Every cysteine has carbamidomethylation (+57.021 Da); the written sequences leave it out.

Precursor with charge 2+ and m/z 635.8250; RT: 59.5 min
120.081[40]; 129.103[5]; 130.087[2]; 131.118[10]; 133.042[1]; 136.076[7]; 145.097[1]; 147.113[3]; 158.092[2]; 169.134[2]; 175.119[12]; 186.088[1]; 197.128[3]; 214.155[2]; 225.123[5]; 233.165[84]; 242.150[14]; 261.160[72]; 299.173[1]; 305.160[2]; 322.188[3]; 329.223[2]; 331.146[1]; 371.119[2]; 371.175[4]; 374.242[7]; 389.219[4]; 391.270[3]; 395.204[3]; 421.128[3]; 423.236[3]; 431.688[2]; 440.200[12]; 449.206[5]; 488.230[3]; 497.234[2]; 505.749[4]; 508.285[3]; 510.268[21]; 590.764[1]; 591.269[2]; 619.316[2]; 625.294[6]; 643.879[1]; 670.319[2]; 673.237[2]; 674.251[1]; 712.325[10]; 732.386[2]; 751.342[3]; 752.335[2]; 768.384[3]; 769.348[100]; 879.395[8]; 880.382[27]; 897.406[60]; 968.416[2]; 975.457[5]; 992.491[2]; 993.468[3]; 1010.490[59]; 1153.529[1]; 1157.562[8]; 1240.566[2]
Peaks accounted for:
769.348 → y7
233.165 → a2
261.160 → b2
897.406 → y8
1010.490 → y9
120.081 → F immonium
880.382 → y8-NH3
510.268 → y4
242.150 → LQ internal
440.200 → y8-H2O++
175.119 → y1
712.325 → y6
1157.562 → y10
879.395 → y8-H2O
374.242 → b3
625.294 → y5
449.206 → y8++
389.219 → FLQ internal
505.749 → y9++
322.188 → y2
751.342 → y7-H2O
993.468 → y9-NH3
423.236 → y3
497.234 → y9-NH3++
214.155 → LQ-CO internal
305.160 → y2-NH3
158.092 → y1-NH3
299.173 → LQG internal
186.088 → QG internal
Peptide matches: {"LFLQGSDSTFR": 0.99}
Elemental formula: C57H87N15O18; Precursor neutral mass: 1269.635 Da; Order taken from the database: none
Probably co-isolated: CPIPVVSGKECEDIFR (3+, m/z 635.98): b3 371.175, y7 968.416, y9 1153.529, y10 1240.566

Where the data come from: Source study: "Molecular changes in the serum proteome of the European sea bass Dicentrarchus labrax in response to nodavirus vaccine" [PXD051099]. Biological source: Dicentrarchus labrax. Recorded for this sample: material: blood serum. Proteins were proteolysed with trypsin. Note that the instrument was Orbitrap Exploris 480.